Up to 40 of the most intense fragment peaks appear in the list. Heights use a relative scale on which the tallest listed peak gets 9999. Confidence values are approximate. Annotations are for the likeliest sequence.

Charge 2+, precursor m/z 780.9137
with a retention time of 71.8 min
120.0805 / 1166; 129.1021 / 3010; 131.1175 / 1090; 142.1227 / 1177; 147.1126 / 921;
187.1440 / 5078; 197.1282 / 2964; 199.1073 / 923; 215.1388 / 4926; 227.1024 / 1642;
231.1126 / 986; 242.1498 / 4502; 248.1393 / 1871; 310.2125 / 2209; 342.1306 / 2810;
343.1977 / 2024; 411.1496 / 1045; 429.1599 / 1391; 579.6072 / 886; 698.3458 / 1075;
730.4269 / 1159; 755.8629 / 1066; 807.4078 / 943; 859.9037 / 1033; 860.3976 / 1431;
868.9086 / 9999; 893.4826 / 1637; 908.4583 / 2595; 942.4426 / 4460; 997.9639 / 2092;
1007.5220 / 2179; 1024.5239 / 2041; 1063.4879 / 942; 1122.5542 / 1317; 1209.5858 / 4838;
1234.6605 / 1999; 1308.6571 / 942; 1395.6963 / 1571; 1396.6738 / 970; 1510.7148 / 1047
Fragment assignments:
  730.4269 y7
  893.4826 y8
  1024.5239 y9
  1234.6605 y11
Call: [-17.0265]-QSKPIMYALSNAVR, probability 90%
Modified residues: cyclisation to pyroglutamate on the N-terminus | Calculated mass: 1559.8130 Da | Explained intensity: 8% | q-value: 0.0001 | Protein: Vitellogenin domain-containing protein (pum2, A0A8C4GTF6) | Residues: 415-428 | Organism: Dicentrarchus labrax | Stretches of unproven order: Q1-K3, P4-I5, A8-R14
Likely co-fragmented peptide: ITIQFPEDSVSDVTQNRFDK (3+), giving y1 147.1126, b2 215.1388, y6 807.4078, y7 908.4583, y8 1007.5220, y9 1122.5542, y10 1209.5858, y11 1308.6571, y13 1510.7148

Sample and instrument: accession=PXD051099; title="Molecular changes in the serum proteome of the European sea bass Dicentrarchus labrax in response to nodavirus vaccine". The sample was sourced from Dicentrarchus labrax. The study characterises the serum proteome of European sea bass by shotgun proteomics and compares serum from fish vaccinated against red-spotted grouper nervous necrosis nodavirus (RGNNV) with serum from unvaccinated fish. The sample: material: blood serum. The proteins were cleaved with trypsin. Instrument | Orbitrap Exploris 480.